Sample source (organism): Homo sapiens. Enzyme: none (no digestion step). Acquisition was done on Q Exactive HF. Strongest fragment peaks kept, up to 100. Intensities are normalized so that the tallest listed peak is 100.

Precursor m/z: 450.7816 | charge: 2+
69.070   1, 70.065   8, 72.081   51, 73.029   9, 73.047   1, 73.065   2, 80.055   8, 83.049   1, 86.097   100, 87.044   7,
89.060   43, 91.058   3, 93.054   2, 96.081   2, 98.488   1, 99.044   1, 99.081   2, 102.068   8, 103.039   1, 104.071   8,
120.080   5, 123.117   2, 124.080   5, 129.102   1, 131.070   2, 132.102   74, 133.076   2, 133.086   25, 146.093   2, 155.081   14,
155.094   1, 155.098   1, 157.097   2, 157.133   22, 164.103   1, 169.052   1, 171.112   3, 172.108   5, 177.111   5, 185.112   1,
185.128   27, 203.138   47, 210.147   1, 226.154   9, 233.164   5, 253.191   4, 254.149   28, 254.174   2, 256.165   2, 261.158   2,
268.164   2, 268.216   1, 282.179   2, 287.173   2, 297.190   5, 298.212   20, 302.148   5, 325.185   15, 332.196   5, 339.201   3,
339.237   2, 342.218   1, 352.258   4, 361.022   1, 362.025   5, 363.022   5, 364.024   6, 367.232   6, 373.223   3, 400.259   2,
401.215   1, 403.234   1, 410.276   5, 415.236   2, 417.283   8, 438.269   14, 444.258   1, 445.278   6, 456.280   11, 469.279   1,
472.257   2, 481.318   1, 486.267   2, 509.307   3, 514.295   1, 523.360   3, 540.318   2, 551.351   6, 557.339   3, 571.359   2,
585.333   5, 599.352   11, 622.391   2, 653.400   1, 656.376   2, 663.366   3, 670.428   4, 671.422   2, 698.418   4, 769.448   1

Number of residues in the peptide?
9 residues in total.

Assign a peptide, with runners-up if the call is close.
LALFPGVAL 99%

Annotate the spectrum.
132.102 (y1); 203.138 (y2); 456.280 (y5); 185.128 (b2); 298.212 (b3); 445.278 (b4); 599.352 (b6); 698.418 (b7); 157.133 (a2); 417.283 (a4); 571.359 (a6); 670.428 (a7); 129.102 (internal GV-CO); 155.081 (internal PG); 157.097 (internal GV); 171.112 (internal VA); 233.164 (internal LF-CO); 254.149 (internal PGV); 261.158 (internal LF); 302.148 (internal FPG); 325.185 (internal PGVA); 332.196 (internal ALF); 401.215 (internal FPGV); 415.236 (internal LFPG); 70.065 (immonium P); 72.081 (immonium V); 86.097 (immonium L/I); 120.080 (immonium F); 671.422 (a7 iso1)

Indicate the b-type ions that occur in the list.
b2, b3, b4, b6 and b7.

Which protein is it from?
Protein disulfide-isomerase A3 (PDIA3, P30101), residues 6 to 14.

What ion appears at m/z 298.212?
The annotation at m/z 298.212 is b3, which stands for the first 3 residues (LAL), charge 1+.

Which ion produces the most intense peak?
m/z 86.097 is due to immonium L/I, that is, the immonium ion of leucine or isoleucine.